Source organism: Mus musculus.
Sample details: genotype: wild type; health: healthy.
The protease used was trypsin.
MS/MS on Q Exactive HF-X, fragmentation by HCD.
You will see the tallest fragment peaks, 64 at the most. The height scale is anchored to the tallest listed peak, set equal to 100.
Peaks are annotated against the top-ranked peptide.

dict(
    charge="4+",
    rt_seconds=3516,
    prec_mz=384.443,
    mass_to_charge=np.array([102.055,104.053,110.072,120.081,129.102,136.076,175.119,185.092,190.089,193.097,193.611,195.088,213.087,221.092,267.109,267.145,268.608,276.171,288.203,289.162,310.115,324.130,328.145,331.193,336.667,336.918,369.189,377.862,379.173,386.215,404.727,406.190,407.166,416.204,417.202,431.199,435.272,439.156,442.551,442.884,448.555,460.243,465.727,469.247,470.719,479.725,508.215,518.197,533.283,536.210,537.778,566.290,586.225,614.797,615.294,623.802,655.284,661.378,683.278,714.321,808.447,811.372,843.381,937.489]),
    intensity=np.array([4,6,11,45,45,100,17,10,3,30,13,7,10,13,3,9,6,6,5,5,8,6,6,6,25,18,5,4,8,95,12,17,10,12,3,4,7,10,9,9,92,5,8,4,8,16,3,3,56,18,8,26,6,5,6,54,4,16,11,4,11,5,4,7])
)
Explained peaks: 175.12 [y1]; 289.16 [y2]; 470.72 [y7^2+]; 623.80 [b11^2+]; 416.20 [b11^3+]; 614.80 [b11-H2O^2+]; 102.06 [immonium E]; 110.07 [immonium H]; 136.08 [immonium Y]; 615.29 [b11-H2O^2+ 13C]
Matches:
- TVHTGVKAYEC[Carbamidomethyl]NR (moderate)
Neutral mass: 1533.743 Da